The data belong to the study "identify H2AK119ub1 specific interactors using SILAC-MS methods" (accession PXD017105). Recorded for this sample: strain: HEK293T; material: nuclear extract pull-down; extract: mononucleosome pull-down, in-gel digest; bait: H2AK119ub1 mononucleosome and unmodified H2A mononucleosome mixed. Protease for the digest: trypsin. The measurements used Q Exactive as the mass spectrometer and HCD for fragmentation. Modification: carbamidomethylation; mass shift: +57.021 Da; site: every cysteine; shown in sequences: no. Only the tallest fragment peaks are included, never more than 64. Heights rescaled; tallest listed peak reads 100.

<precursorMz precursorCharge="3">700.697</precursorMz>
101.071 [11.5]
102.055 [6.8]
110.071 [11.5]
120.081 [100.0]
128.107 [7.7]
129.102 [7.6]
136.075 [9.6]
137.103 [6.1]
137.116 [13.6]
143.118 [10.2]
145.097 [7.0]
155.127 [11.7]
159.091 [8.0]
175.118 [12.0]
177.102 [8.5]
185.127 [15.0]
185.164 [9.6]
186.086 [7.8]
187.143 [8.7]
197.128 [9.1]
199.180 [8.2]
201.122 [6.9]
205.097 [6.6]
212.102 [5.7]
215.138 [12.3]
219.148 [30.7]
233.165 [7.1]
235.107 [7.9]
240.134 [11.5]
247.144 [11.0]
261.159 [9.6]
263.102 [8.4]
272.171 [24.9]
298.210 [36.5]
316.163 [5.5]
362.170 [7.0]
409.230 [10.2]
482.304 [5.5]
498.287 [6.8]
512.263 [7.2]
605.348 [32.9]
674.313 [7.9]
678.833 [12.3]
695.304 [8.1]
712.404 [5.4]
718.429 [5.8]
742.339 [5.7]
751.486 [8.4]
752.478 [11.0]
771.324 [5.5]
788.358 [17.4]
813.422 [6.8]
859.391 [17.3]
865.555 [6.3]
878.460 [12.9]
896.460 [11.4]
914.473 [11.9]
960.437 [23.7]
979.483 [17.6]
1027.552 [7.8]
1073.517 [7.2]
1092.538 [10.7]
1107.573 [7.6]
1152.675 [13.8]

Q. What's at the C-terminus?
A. Arginine (R)

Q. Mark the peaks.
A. y1 (185.13); y2 (298.21); y5 (674.31); y6 (788.36); y7 (859.39); y8 (960.44); y9 (1073.52); b7 (813.42); b8 (914.47); b9 (1027.55); y6-NH3 (771.32); b8-H2O (896.46); int. DFV (362.17); imm. F (120.08)

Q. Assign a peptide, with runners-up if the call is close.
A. TDVK(+8.01)DFVTLLTANTCDIR(+10.01)
Confidence in the match: 99%
Other candidates: n/a